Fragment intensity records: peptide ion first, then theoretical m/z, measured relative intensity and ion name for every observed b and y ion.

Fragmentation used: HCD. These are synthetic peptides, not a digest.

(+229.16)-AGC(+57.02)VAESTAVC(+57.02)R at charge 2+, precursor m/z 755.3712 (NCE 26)
175.119 [96%] = y1
301.207 [94%] = b1
335.150 [25%] = y2
358.229 [24%] = b2
434.218 [14%] = y3
505.255 [16%] = y4
518.259 [57%] = b3
606.303 [16%] = y5
617.328 [62%] = b4
688.365 [56%] = b5
693.335 [100%] = y6

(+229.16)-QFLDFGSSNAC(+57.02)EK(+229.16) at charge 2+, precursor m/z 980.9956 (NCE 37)
358.229 [94%] = b1
376.276 [55%] = y1
505.297 [66%] = b2
618.381 [27%] = b3
665.349 [30%] = y3
733.408 [100%] = b4
736.386 [20%] = y4
850.429 [13%] = y5
880.477 [14%] = b5
937.461 [24%] = y6
1024.530 [18%] = b7
1081.515 [27%] = y8
1111.562 [4%] = b8
1225.605 [10%] = b9
1228.583 [33%] = y9
1296.642 [5%] = b10
1343.610 [17%] = y10
1456.694 [12%] = y11
1585.715 [3%] = b12
1603.762 [9%] = y12

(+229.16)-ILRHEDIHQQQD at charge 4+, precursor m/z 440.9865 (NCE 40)
134.045 [11%] = y1
306.723 [6%] = b3(2+)
331.861 [3%] = b6(3+)
343.254 [4%] = b1
375.253 [5%] = b4(2+)
415.242 [2%] = b8(3+)
439.774 [5%] = b5(2+)
456.338 [3%] = b2
457.928 [4%] = b9(3+)
497.288 [100%] = b6(2+)
553.830 [18%] = b7(2+)
612.439 [3%] = b3
622.359 [10%] = b8(2+)
686.388 [2%] = b9(2+)
993.568 [11%] = b6
1106.652 [3%] = b7

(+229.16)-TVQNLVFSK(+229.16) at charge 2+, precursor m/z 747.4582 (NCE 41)
331.218 [100%] = b1
376.276 [35%] = y1
430.286 [50%] = b2
463.308 [45%] = y2
558.345 [49%] = b3
610.376 [52%] = y3
672.388 [73%] = b4
709.445 [22%] = y4
785.472 [40%] = b5
822.529 [8%] = y5
884.540 [18%] = b6
936.572 [7%] = y6
1031.609 [4%] = b7
1064.630 [3%] = y7
1118.641 [1%] = b8
1163.699 [2%] = y8

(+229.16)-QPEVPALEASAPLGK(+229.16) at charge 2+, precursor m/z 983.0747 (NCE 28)
358.229 [100%] = b1
376.276 [8%] = y1
433.297 [13%] = y2
455.282 [1%] = b2
584.324 [26%] = b3
641.882 [9%] = y11(2+)
643.434 [56%] = y4
683.393 [71%] = b4
691.416 [2%] = y12(2+)
714.471 [11%] = y5
780.445 [1%] = b5
801.503 [12%] = y6
804.464 [25%] = y14(2+)
851.482 [5%] = b6
872.540 [13%] = y7
964.567 [7%] = b7
1001.583 [10%] = y8
1093.609 [6%] = b8
1114.667 [3%] = y9
1164.646 [4%] = b9
1185.704 [2%] = y10
1251.678 [3%] = b10
1282.757 [40%] = y11
1322.715 [8%] = b11
1381.825 [4%] = y12
1532.852 [1%] = b13
1607.921 [19%] = y14

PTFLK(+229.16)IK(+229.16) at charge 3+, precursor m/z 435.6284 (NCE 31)
199.108 [16%] = b2
346.176 [5%] = b3
376.276 [18%] = y1
408.763 [7%] = b5(2+)
423.812 [38%] = y3(2+)
480.355 [43%] = y4(2+)
489.360 [19%] = y2
553.889 [100%] = y5(2+)
604.413 [95%] = y6(2+)

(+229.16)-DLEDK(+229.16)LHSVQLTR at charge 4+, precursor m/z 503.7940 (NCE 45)
175.119 [43%] = y1
276.167 [9%] = y2
345.197 [27%] = b1
389.251 [14%] = y3
420.738 [1%] = y7(2+)
437.255 [2%] = b7(3+)
458.281 [25%] = b2
466.266 [1%] = b8(3+)
499.289 [6%] = b9(3+)
517.309 [32%] = y4
530.308 [100%] = b5(2+)
586.850 [45%] = b6(2+)
616.378 [18%] = y5
655.379 [2%] = b7(2+)
702.351 [70%] = b4
703.410 [36%] = y6
840.469 [9%] = y7
953.553 [1%] = y8

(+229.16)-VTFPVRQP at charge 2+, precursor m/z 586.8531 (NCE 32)
116.071 [1%] = y1
329.239 [44%] = b1
400.230 [4%] = y3
430.286 [29%] = b2
499.299 [2%] = y4
577.355 [100%] = b3
596.352 [44%] = y5
674.407 [8%] = b4
743.420 [27%] = y6
773.476 [59%] = b5
844.468 [97%] = y7

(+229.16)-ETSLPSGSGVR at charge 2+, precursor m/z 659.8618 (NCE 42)
175.119 [47%] = y1
274.187 [3%] = y2
359.213 [30%] = b1
418.241 [4%] = y4
460.260 [15%] = b2
475.262 [8%] = y5
547.292 [47%] = b3
562.294 [3%] = y6
659.347 [31%] = y7
660.377 [100%] = b4
757.429 [1%] = b5
772.431 [6%] = y8
844.461 [3%] = b6
859.463 [8%] = y9
901.483 [3%] = b7
960.511 [18%] = y10
988.515 [3%] = b8
1045.536 [5%] = b9